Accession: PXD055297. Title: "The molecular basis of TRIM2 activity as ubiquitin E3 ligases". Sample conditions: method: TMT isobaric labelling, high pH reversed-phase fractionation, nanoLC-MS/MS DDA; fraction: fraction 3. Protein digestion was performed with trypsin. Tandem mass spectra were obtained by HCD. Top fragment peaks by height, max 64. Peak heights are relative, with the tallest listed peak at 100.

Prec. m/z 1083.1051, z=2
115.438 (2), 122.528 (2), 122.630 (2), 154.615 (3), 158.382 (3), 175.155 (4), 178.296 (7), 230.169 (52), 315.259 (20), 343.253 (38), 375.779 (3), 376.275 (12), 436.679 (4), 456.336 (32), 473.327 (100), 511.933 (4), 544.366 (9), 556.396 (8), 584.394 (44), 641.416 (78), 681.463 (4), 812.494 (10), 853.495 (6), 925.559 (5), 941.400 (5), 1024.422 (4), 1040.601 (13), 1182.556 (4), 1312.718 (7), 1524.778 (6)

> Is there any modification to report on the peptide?
Reportable modification: yes; a TMT 6/10/11-plex tag on the N-terminus and a TMT 6/10/11-plex tag on K16.

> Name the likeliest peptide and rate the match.
(+229.16)-ILQPMLDASNPDPAPK(+229.16) [0.99]

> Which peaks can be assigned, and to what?
473.327 [y2], 641.416 [y4], 230.169 [cleaved tag], 584.394 [b3], 343.253 [b1], 456.336 [b2], 315.259 [a1], 1040.601 [b7], 376.275 [y1], 812.494 [b5], 544.366 [y3], 556.396 [a3], 1312.718 [b10], 1524.778 [b12], 853.495 [y6], 925.559 [b6]

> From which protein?
Homeobox protein PKNOX2 (PKNOX2, Q96KN3, Homo sapiens), residues 346 to 361; number of other genes with the same peptide: 1.

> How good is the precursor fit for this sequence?
That is an error of -0.5 ppm, since the calculated m/z is 1083.1057.

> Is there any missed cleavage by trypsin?
No missed sites.

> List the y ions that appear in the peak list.
y1, y2, y3, y4 and y6.